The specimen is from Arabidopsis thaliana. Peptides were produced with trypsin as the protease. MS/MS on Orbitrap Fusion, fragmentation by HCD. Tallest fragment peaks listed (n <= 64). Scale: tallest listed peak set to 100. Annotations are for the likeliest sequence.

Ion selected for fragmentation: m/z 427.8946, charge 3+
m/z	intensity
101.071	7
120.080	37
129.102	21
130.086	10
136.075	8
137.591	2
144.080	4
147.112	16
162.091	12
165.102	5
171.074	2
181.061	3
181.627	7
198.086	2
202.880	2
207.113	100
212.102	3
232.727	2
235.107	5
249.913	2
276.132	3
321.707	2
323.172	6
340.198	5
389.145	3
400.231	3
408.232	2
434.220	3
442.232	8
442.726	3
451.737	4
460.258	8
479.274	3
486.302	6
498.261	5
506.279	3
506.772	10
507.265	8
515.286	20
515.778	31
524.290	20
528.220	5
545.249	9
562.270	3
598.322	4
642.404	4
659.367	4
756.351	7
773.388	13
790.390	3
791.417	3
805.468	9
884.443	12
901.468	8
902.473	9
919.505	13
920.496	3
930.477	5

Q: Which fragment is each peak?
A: y1 at 147.112; y4 at 486.302; y5 at 642.404; y5^2 at 321.707; y6 at 805.468; y7 at 919.505; y7^2 at 460.258; y8^2 at 524.290; b2 at 235.107; y1-H2O at 129.102; y1-NH3 at 130.086; y8-NH3^2 at 515.778; a2 at 207.113; int(PN) at 212.102; int(FQ) at 276.132; int(PNK) at 340.198; int(QNYR) at 562.270; imm. Q at 101.071; imm. F at 120.080; imm. Y at 136.075

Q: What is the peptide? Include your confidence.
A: SFQNYRPNKK (0.99)

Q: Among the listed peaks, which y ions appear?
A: y1, y4, y5, y6, y7 and y8.

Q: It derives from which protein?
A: Cytochrome f (petA, P56771), residues 136 to 145; it is shared, with other genes numbering 1.